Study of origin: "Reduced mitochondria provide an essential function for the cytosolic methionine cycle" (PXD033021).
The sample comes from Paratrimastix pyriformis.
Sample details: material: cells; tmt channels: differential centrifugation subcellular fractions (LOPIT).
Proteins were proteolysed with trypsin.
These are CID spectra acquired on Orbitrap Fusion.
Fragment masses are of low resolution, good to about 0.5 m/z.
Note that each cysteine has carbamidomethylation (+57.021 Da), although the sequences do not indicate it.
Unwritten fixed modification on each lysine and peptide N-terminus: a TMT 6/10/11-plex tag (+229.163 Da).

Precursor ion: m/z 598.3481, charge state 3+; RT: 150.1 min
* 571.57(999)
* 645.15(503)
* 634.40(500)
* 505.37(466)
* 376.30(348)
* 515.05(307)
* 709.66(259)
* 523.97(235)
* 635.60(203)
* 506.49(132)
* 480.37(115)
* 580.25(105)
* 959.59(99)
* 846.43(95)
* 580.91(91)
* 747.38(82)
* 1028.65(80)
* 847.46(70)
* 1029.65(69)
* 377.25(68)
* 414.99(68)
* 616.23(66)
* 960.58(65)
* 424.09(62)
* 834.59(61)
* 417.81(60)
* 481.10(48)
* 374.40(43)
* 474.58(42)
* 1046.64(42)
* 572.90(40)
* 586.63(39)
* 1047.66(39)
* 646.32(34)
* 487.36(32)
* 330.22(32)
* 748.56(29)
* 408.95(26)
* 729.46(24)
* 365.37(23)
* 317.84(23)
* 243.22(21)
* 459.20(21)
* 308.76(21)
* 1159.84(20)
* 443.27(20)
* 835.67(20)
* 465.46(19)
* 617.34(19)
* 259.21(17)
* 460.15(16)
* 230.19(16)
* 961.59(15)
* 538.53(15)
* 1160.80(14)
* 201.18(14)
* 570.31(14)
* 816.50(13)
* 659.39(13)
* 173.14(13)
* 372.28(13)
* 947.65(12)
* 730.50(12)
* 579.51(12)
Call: VWMTVLSLEEK (prob. 0.99)
Mods: only the fixed ones; Elemental formula: C77[13C]8H139N15[15N]2O22S; Calculated mass: 1792.0210 Da; Error: +0.8 ppm; Backbone bonds with an ion: 5 of 10; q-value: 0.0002; Source protein: Xaa-Pro dipeptidase (PAPYR_15, A0ABQ8V168); Residues: 112-122; Measured neutral mass: 1792.022 Da; Residues the ladder does not order: V1-V5, S7-L8
Peak assignments: y3^2 (317.84), y1 (376.30), y1 iso1 (377.25), y5-18^2 (408.95), y5^2 (417.81), y6^2 (474.58), b6^2 (480.37), y2 (505.37), y2 iso1 (506.49), b7-18^2 or y7-18^2 (515.05), y7^2 or b7^2 (523.97), b8-18^2 (571.57), b8^2 (580.25), y3 (634.40), y3 iso1 (635.60), b9^2 (645.15), b10^2 (709.66), b4 or y4 (747.38), y5 (834.59), y5 iso1 (835.67), b5 (846.43), b6 (959.59), b6 iso1 (960.58), b7-18 or y7-18 (1028.65), b8 (1159.84), b8 iso1 (1160.80)